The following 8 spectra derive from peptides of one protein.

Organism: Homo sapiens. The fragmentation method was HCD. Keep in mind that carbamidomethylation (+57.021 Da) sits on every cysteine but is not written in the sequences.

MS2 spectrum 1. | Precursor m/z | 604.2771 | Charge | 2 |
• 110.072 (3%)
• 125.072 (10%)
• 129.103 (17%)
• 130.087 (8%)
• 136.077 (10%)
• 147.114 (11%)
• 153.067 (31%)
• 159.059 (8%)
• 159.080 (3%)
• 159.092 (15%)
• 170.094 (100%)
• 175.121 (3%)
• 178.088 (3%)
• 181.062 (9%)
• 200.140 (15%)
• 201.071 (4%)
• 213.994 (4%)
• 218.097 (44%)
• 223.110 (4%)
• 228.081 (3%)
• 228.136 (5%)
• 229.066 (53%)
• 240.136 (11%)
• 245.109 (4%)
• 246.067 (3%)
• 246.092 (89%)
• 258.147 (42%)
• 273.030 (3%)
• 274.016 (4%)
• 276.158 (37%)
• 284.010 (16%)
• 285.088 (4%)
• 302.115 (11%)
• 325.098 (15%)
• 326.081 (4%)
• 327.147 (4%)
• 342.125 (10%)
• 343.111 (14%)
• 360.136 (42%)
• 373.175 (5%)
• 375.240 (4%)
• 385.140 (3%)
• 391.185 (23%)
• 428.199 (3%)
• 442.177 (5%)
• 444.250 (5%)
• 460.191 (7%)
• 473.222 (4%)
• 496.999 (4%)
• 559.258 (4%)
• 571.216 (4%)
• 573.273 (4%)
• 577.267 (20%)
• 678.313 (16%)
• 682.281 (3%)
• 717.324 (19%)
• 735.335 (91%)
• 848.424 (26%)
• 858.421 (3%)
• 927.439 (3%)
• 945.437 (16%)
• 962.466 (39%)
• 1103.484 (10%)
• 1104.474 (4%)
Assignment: NMNIGTWDEK, 99%
Fragment ions: y(1)+ +K (147.114); y(2)+ +E (276.158); y(3)+ +D (391.185); y(4)+ +W (577.267); y(5)+ +T (678.313); y(6)+ +G (735.335); y(7)+ +I (848.424); y(8)+ +N (962.466); b(2)+ +NM (246.092); b(3)+ +N (360.136); b(4)+ +I (473.222); y(1)-H2O+ (129.103); y(1)-NH3+ (130.087); y(2)-H2O+ (258.147); y(3)-H2O+ (373.175); y(4)-H2O+ (559.258); y(6)-H2O+ (717.324); y(8)-NH3+ (945.437); b(2)-H2O+ (228.081); b(2)-NH3+ (229.066); b(3)-H2O+ (342.125); b(3)-NH3+ (343.111); a(2)+ (218.097); int(NI-CO) (200.140); int(NI) (228.136); int(WD) (302.115); W immonium (159.092)

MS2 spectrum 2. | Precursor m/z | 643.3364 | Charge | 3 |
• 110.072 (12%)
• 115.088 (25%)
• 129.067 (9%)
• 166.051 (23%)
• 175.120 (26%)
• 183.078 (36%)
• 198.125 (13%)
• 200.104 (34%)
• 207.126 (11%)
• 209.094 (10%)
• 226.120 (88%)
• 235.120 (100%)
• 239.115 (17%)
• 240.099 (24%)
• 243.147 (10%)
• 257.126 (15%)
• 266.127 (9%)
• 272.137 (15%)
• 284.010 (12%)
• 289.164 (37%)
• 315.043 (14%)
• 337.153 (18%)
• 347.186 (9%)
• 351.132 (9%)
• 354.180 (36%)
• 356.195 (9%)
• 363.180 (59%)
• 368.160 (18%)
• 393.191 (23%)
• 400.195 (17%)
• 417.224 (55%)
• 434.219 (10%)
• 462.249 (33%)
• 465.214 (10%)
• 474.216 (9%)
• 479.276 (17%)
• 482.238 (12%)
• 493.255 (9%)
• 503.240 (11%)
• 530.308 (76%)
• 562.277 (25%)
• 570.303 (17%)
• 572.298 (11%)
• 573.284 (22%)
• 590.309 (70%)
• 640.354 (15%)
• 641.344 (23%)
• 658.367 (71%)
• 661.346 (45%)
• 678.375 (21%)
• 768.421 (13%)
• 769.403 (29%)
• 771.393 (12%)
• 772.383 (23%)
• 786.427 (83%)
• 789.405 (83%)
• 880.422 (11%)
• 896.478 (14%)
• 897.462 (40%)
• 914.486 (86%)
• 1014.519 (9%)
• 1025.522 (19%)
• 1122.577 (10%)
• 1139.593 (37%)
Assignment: AQPHQVQPQQQQLQNR, 99%
Fragment ions: y(1)+ +R (175.120); y(2)+ +N (289.164); y(3)+ +Q (417.224); y(4)+ +L (530.308); y(5)+ +Q (658.367); y(6)+ +Q (786.427); y(7)+ +Q (914.486); y(9)+ +PQ (1139.593); y(9)++ (570.303); b(2)+ +AQ (200.104); b(4)+ +PH (434.219); b(5)+ +Q (562.277); b(6)+ +V (661.346); b(7)+ +Q (789.405); b(9)+ +PQ (1014.519); y(2)-NH3+ (272.137); y(3)-NH3+ (400.195); y(5)-NH3+ (641.344); y(6)-NH3+ (769.403); y(7)-NH3+ (897.462); y(8)-NH3+ (1025.522); y(9)-NH3+ (1122.577); b(2)-NH3+ (183.078); b(7)-H2O+ (771.393); b(7)-NH3+ (772.383); int(QP-CO) (198.125); int(PH-CO) (207.126); int(QP) (226.120); int(PH) (235.120); int(QQ) (257.126); int(HQ) (266.127); int(QPQ) (354.180); int(QVQ) (356.195); int(QPH) (363.180); int(PHQV) (462.249); int(QPQQ) (482.238); int(HQVQ) (493.255); int(PHQVQ) (590.309); H immonium (110.072)

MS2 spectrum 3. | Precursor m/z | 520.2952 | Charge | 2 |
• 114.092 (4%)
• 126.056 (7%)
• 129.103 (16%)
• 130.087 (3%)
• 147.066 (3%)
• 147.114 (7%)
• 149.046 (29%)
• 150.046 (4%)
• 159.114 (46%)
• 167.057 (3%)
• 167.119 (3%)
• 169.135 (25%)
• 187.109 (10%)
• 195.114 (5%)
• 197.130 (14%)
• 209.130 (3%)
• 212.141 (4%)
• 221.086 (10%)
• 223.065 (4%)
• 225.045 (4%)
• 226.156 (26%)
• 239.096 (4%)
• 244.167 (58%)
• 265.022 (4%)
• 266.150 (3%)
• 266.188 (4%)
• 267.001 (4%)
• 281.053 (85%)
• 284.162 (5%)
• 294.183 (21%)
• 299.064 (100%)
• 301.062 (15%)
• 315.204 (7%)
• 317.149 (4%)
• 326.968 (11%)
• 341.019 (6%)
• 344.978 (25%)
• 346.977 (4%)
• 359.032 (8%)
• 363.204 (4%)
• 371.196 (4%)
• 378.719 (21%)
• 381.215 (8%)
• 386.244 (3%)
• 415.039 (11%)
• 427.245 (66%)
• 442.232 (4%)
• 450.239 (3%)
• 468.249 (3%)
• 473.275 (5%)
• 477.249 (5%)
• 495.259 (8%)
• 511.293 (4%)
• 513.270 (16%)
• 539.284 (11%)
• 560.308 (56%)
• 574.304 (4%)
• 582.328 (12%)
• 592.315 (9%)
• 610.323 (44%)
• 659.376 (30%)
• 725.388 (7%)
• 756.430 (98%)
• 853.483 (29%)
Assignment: SVPPVSSAAPK, 99%
Fragment ions: y(1)+ +K (147.114); y(2)+ +P (244.167); y(3)+ +A (315.204); y(4)+ +A (386.244); y(5)+ +S (473.275); y(6)+ +S (560.308); y(7)+ +V (659.376); y(8)+ +P (756.430); y(8)++ (378.719); y(9)+ +P (853.483); y(9)++ (427.245); b(2)+ +SV (187.109); b(3)+ +P (284.162); b(4)+ +P (381.215); b(8)+ (725.388); y(1)-H2O+ (129.103); y(1)-NH3+ (130.087); y(2)-H2O+ (226.156); b(3)-H2O+ (266.150); b(4)-H2O+ (363.204); a(2)+ (159.114); precursor-H2O++ (511.293); int(PP-CO) (167.119); int(VP-CO) (169.135); int(PP) (195.114); int(VP) (197.130); int(VPP) (294.183); int(SSAA) (317.149); int(PVSS) (371.196); int(PVSSA) (442.232); int(PPVSS) (468.249); int(PVSSAA) (513.270); int(PPVSSA) (539.284)

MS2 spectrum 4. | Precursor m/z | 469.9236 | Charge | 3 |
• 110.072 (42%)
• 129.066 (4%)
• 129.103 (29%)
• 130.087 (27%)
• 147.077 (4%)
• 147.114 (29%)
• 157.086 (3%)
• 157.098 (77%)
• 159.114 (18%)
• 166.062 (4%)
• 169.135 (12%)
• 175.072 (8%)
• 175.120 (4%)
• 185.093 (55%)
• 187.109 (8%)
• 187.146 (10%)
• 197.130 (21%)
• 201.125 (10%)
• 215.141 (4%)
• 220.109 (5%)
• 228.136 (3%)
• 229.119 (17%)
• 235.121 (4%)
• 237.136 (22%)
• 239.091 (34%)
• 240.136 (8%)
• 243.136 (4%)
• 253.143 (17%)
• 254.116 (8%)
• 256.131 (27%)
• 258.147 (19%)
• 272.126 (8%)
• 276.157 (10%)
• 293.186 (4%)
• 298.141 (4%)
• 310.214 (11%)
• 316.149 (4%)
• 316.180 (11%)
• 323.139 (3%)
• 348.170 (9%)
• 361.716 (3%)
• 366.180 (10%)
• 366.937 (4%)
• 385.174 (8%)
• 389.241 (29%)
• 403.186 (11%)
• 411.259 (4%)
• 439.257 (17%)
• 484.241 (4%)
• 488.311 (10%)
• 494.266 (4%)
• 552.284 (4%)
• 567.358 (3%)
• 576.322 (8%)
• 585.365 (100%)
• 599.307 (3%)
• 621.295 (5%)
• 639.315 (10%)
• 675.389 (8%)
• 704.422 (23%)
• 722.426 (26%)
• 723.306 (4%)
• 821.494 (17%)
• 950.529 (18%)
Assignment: SPSSVEVHPVLEK, 99%
Fragment ions: y(1)+ +K (147.114); y(2)+ +E (276.157); y(3)+ +L (389.241); y(4)+ +V (488.311); y(5)+ +P (585.365); y(5)++ (293.186); y(6)+ +H (722.426); y(6)++ (361.716); y(7)+ +V (821.494); y(8)+ +E (950.529); b(2)+ +SP (185.093); b(3)+ +S (272.126); y(1)-H2O+ (129.103); y(1)-NH3+ (130.087); y(2)-H2O+ (258.147); y(5)-H2O+ (567.358); b(3)-H2O+ (254.116); a(2)+ (157.098); int(SS-CO) (147.077); int(SV-CO) (159.114); int(PV-CO) (169.135); int(SS) (175.072); int(SV) (187.109); int(PV) (197.130); int(VE-CO) (201.125); int(LE-CO) (215.141); int(VE) (229.119); int(HP) (235.121); int(VH) (237.136); int(LE) (243.136); int(PVL) (310.214); int(EVH-H2O) (348.170); int(EVH) (366.180); int(SSVE) (403.186); int(PVLE) (439.257); int(PSSVEV) (599.307); H immonium (110.072)

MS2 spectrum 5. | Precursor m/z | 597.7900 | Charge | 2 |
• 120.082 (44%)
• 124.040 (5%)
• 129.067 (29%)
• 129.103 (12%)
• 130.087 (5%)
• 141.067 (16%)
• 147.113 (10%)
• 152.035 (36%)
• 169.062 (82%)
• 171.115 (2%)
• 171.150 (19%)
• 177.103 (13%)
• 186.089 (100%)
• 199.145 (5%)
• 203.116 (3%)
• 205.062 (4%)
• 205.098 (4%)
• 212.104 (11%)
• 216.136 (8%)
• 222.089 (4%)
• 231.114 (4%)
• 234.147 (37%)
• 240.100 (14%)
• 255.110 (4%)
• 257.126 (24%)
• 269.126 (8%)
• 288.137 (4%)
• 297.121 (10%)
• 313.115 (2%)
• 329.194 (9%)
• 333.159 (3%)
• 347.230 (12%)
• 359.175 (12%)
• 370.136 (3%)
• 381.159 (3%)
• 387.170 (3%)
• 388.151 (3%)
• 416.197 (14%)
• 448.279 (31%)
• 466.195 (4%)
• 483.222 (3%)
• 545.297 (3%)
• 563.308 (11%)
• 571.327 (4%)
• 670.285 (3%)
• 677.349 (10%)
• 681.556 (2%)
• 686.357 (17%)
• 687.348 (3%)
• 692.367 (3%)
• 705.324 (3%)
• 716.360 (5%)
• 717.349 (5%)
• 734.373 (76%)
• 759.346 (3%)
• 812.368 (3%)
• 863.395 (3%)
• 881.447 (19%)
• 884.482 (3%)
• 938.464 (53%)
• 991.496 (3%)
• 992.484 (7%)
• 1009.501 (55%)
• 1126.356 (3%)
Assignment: GQAGFGNDTLSK, 90%
Fragment ions: y(1)+ +K (147.113); y(2)+ +S (234.147); y(3)+ +L (347.230); y(4)+ +T (448.279); y(5)+ +D (563.308); y(6)+ +N (677.349); y(7)+ +G (734.373); y(8)+ +F (881.447); y(9)+ +G (938.464); y(10)+ +A (1009.501); b(2)+ +GQ (186.089); b(3)+ +A (257.126); y(1)-H2O+ (129.103); y(1)-NH3+ (130.087); y(2)-H2O+ (216.136); y(5)-H2O+ (545.297); y(7)-H2O+ (716.360); y(7)-NH3+ (717.349); y(7)-NH3++ (359.175); y(10)-H2O+ (991.496); y(10)-NH3+ (992.484); b(2)-NH3+ (169.062); b(3)-NH3+ (240.100); b(4)-NH3+ (297.121); int(AG) (129.067); int(GF-CO) (177.103); int(GF) (205.098); int(AGFG) (333.159); int(GNDT) (388.151); F immonium (120.082)

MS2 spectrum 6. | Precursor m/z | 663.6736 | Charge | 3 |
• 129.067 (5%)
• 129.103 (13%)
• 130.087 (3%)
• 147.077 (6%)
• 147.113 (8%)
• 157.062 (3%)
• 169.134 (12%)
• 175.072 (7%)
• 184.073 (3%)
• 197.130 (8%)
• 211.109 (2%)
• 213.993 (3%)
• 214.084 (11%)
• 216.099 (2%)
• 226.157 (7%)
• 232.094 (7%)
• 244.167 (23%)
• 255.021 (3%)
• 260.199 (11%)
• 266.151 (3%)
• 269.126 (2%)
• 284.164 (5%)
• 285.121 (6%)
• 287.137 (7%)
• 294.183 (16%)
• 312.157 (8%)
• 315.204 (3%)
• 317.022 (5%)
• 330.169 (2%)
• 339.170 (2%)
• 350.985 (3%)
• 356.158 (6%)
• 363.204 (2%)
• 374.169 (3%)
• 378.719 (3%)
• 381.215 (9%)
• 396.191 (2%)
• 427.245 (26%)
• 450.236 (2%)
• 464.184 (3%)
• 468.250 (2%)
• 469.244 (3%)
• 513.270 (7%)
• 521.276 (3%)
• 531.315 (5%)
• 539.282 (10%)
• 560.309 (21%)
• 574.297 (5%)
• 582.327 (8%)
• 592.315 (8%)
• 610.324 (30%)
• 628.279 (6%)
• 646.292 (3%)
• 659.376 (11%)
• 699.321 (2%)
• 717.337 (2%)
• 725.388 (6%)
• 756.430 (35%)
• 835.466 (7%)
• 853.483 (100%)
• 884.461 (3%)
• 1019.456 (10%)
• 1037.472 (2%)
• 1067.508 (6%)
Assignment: SSGMTSIATNSVPPVSSAAPK, 99%
Fragment ions: y(1)+ +K (147.113); y(2)+ +P (244.167); y(3)+ +A (315.204); y(6)+ +SSA (560.309); y(7)+ +V (659.376); y(8)+ +P (756.430); y(8)++ (378.719); y(9)+ +P (853.483); y(9)++ (427.245); b(2)+ +SS (175.072); b(3)+ +G (232.094); b(5)+ +MT (464.184); b(11)+ (1037.472); y(1)-H2O+ (129.103); y(1)-NH3+ (130.087); y(2)-H2O+ (226.157); y(9)-H2O+ (835.466); b(2)-H2O+ (157.062); b(3)-H2O+ (214.084); b(7)-H2O+ (646.292); b(11)-H2O+ (1019.456); a(2)+ (147.077); int(VP-CO) (169.134); int(VP) (197.130); int(TN) (216.099); int(SVP-H2O) (266.151); int(ATN-H2O) (269.126); int(SVP) (284.164); int(ATN) (287.137); int(VPP) (294.183); int(ATNS) (374.169); int(SVPP) (381.215); int(PPVSS) (468.250); int(PVSSAA) (513.270); int(PPVSSA) (539.282)

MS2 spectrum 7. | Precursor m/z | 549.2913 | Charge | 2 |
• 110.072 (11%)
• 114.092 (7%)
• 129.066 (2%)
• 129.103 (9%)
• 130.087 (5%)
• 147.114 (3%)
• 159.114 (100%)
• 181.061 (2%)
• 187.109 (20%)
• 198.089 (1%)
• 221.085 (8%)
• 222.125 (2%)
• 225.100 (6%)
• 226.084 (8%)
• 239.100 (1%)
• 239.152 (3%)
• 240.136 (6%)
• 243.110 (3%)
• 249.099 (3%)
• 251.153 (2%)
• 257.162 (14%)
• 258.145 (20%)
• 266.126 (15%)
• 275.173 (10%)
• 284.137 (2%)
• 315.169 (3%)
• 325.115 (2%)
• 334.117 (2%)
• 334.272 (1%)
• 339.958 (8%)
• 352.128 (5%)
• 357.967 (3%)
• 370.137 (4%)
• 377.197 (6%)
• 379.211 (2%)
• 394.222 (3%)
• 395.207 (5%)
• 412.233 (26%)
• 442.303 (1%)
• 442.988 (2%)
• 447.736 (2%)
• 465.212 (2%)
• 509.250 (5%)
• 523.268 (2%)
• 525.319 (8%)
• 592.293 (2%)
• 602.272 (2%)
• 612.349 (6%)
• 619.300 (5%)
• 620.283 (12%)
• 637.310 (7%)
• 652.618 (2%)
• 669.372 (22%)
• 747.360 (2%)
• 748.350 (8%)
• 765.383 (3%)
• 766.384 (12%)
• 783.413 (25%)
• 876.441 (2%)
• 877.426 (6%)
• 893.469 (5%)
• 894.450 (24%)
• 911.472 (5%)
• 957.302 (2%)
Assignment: SVQNGSIHQK, 99%
Fragment ions: y(1)+ +K (147.114); y(2)+ +Q (275.173); y(3)+ +H (412.233); y(4)+ +I (525.319); y(5)+ +S (612.349); y(6)+ +G (669.372); y(7)+ +N (783.413); y(8)+ +Q (911.472); b(2)+ +SV (187.109); b(3)+ +Q (315.169); y(1)-H2O+ (129.103); y(1)-NH3+ (130.087); y(2)-H2O+ (257.162); y(2)-NH3+ (258.145); y(3)-H2O+ (394.222); y(3)-NH3+ (395.207); y(7)-NH3+ (766.384); y(8)-H2O+ (893.469); y(8)-NH3+ (894.450); a(2)+ (159.114); int(QN) (243.110); int(IH) (251.153); int(HQ) (266.126); int(IHQ) (379.211); H immonium (110.072)

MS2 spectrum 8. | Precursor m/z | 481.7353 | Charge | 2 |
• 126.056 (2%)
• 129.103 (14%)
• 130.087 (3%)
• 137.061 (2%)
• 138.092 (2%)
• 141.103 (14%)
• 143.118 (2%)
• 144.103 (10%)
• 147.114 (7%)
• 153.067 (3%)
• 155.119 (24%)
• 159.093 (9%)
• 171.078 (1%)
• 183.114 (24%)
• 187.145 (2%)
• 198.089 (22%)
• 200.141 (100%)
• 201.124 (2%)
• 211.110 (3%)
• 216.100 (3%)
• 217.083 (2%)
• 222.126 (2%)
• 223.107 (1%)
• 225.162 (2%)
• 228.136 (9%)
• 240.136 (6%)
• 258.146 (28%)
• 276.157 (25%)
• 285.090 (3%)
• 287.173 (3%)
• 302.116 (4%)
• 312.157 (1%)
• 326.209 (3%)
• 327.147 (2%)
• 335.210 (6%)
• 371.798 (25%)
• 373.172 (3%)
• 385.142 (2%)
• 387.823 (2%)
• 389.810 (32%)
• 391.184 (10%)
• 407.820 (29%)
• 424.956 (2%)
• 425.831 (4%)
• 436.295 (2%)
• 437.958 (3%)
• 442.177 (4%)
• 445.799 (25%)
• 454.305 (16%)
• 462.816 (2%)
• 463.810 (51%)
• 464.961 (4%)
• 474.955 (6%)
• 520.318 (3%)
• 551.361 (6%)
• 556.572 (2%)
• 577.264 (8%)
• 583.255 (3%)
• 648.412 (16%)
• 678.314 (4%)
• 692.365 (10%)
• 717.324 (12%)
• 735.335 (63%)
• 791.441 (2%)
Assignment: NIGTWDEK, 99%
Fragment ions: y(1)+ +K (147.114); y(2)+ +E (276.157); y(3)+ +D (391.184); y(4)+ +W (577.264); y(5)+ +T (678.314); y(6)+ +G (735.335); b(2)+ +NI (228.136); y(1)-H2O+ (129.103); y(1)-NH3+ (130.087); y(2)-H2O+ (258.146); y(3)-H2O+ (373.172); y(6)-H2O+ (717.324); b(2)-NH3+ (211.110); a(2)+ (200.141); int(WD) (302.116); W immonium (159.093)

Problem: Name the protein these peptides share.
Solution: YTH domain-containing family protein 3 (YTHDF3, Q7Z739).

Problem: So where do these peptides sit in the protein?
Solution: SVQNGSIHQK (18-27), GQAGFGNDTLSK (169-180), SSGMTSIATNSVPPVSSAAPK (214-234), SVPPVSSAAPK (224-234), NMNIGTWDEK (273-282), NIGTWDEK (275-282), AQPHQVQPQQQQLQNR (338-353), SPSSVEVHPVLEK (385-397).

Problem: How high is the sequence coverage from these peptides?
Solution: The peptides cover 82 of the 585 residues, i.e. 14%.